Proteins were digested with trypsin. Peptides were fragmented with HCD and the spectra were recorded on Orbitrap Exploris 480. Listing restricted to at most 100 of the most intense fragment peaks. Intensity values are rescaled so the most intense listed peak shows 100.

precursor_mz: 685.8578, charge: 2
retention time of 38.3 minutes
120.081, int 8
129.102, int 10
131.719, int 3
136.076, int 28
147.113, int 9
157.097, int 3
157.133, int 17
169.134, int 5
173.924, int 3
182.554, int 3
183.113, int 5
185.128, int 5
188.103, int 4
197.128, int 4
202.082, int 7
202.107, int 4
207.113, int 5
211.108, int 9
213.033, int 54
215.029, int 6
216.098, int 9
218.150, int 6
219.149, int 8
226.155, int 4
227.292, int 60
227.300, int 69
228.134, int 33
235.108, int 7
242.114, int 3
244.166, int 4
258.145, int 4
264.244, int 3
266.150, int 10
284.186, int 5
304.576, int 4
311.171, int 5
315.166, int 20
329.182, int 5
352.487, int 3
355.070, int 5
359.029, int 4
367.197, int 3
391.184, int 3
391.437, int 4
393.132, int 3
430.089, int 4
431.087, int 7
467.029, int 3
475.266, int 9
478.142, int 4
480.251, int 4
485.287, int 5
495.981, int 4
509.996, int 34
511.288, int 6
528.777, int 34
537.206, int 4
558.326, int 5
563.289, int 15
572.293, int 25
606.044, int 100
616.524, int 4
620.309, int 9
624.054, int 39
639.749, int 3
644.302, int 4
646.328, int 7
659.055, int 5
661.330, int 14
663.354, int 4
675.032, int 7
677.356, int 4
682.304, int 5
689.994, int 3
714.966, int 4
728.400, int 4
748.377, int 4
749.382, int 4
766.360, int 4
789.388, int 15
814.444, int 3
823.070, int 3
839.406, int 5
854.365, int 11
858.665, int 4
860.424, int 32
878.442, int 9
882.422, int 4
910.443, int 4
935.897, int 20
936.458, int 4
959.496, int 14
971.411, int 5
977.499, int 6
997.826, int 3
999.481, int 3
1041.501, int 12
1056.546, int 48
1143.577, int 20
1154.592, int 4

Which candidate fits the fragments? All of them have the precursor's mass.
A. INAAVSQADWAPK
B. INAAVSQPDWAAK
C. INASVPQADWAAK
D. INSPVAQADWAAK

INSPVAQADWAAK, choice D.

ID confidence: 0.99
Ions assigned:
147.11: y1
218.15: y2
475.27: y4
661.33: y6
789.39: y7
860.42: y8
959.50: y9
480.25: y9^2
1056.55: y10
528.78: y10^2
1143.58: y11
572.29: y11^2
228.13: b2
315.17: b3
511.29: b5
129.10: y1-18
644.30: y6-17
563.29: y11-18^2
620.31: y12-18^2
211.11: b2-17
878.44: b9-18